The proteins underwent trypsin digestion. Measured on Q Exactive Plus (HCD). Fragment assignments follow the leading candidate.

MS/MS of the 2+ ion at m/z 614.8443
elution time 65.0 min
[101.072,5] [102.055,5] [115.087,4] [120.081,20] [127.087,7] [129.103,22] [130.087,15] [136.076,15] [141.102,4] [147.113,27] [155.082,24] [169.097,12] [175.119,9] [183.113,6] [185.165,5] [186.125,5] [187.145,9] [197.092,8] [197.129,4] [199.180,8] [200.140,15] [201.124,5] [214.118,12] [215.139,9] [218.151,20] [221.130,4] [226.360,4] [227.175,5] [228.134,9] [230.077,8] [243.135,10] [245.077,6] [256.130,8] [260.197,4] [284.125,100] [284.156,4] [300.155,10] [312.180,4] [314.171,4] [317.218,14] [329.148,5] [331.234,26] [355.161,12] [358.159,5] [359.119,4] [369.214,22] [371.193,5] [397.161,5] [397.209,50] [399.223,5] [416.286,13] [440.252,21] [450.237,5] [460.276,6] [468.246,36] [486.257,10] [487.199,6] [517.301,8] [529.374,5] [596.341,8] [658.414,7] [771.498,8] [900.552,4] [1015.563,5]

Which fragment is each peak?
147.113 y1 +K | 260.197 y2 +I | 317.218 y3 +G | 416.286 y4 +V | 529.374 y5 +I | 658.414 y6 +E | 771.498 y7 +I | 900.552 y8 +E | 1015.563 y9 +D | 214.118 b2 +VN | 329.148 b3 +D | 129.103 y1-H2O | 130.087 y1-NH3 | 197.092 b2-NH3 | 186.125 a2 | 102.055 imm(E)

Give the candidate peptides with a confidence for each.
VNDEIEIVGIK [confident]

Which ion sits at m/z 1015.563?
Peak at m/z 1015.563, assigned y9: the last 9 residues (DEIEIVGIK), charge 1+.

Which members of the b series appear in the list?
b2 and b3.

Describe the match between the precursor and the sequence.
Expected m/z 614.8428; deviation +2.4 ppm.